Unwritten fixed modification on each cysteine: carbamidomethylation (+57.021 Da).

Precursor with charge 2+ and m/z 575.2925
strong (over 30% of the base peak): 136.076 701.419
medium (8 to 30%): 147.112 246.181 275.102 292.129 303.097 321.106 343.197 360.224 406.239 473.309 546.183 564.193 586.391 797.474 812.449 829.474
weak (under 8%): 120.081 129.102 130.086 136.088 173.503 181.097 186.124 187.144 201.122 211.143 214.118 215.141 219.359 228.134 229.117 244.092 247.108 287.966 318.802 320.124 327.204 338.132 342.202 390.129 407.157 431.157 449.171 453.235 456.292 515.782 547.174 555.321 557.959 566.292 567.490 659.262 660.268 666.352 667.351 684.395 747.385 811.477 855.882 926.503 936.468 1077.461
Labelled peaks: y1 147.11, y2 246.18, y3 360.22, y4 473.31, y5 586.39, y6 701.42, y7 829.47, b2 321.11, b3 449.17, b4 564.19, y1-H2O 129.10, y1-NH3 130.09, y3-NH3 343.20, y6-NH3 684.40, y7-NH3 812.45, y7-H2O 2+ 406.24, b2-H2O 303.10, b3-H2O 431.16, b4-H2O 546.18, b5-H2O 659.26, p-H2O 2+ 566.29, internal NV-CO 186.12, internal DL-CO 201.12, internal NV 214.12, internal LN 228.13, internal DL 229.12, internal QD 244.09, internal YQ 292.13, internal LNV 327.20, internal DLL 342.20, internal YQD 407.16, immonium Y 136.08
Putative peptide: [+27.9949]-EYQDLLNVK, likely, 75%
Measured neutral mass: 1148.570 Da

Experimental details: The sample comes from Mus musculus. Sample details: strain: CD-1 IGS. Digestion: trypsin. Recorded on Orbitrap Fusion.